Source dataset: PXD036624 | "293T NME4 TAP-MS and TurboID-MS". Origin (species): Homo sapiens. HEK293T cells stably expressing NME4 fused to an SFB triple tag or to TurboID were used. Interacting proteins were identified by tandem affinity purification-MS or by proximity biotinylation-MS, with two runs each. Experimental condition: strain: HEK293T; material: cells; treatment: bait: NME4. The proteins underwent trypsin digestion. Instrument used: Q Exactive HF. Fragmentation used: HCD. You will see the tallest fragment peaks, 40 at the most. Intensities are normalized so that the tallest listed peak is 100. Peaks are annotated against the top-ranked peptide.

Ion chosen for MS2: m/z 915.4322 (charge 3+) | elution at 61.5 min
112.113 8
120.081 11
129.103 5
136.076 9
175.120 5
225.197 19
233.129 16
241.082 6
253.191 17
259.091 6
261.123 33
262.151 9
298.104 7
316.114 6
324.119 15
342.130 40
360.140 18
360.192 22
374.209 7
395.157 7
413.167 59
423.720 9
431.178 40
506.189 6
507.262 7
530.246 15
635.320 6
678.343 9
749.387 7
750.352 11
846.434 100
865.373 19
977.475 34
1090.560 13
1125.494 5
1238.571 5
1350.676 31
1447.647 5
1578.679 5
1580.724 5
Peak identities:
- 175.12: y1
- 262.15: y2
- 678.34: y6
- 749.39: y7
- 846.43: y8
- 423.72: y8²⁺
- 977.48: y9
- 1090.56: y10
- 1350.68: y12
- 1580.72: y14
- 259.09: b2
- 360.14: b3
- 431.18: b4
- 530.25: b5
- 241.08: b2-H2O
- 342.13: b3-H2O
- 413.17: b4-H2O
- 233.13: internal-PY-CO
- 261.12: internal-PY
- 360.19: internal-VPY
- 374.21: internal-PYL
- 506.19: internal-FQDD
- 507.26: internal-PYVF
- 635.32: internal-PYVFQ
- 120.08: F immonium
- 136.08: Y immonium
Possible identities:
* (ac)-DTTAVPYVFQDDPYLMPASSLESR (prob. 90%)
Modified residues: acetylation on the N-terminus
Monoisotopic mass: 2743.2687 Da
Error: +2.2 ppm
Backbone bonds with an ion: 13 of 23
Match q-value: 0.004
Protein match: Small ribosomal subunit protein mS39 (PTCD3, Q96EY7)
Protein positions: 81-104
Protein's organism: Homo sapiens
Observed mass: 2743.275 Da